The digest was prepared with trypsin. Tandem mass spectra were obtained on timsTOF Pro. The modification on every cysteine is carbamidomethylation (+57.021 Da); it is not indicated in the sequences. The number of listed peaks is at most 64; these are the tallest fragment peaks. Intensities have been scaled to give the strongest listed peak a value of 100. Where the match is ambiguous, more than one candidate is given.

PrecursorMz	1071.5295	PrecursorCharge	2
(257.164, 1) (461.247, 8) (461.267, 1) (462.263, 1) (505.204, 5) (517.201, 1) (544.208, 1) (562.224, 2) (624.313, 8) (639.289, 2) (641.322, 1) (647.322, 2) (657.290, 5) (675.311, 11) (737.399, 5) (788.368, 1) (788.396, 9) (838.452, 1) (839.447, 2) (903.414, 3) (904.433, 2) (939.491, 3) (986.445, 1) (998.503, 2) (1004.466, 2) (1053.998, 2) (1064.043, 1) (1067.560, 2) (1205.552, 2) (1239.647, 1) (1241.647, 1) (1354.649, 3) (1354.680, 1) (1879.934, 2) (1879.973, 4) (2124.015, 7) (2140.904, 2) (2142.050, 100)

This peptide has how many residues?
The peptide is 19 residues long.

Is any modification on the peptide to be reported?
No, nothing to report.

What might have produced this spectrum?
FDGGQGLIDTAQTTLYWQK
Confidence: very strong, 99%

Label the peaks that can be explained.
2142.050	precursor
675.311	b7
788.396	b8
624.313	y4
461.247	y3
737.399	y5
657.290	b7-H2O
505.204	b5
1879.973	y17
1354.649	y11
903.414	b9
939.491	y7
562.224	b6
1004.466	b10
1067.560	y8
838.452	y6
986.445	b10-H2O
544.208	b6-H2O
1239.647	y10

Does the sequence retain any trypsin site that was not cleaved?
Zero.

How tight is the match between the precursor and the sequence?
Expected m/z 1071.5287; deviation +0.7 ppm.

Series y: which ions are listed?
y3, y4, y5, y6, y7, y8, y10, y11 and y17.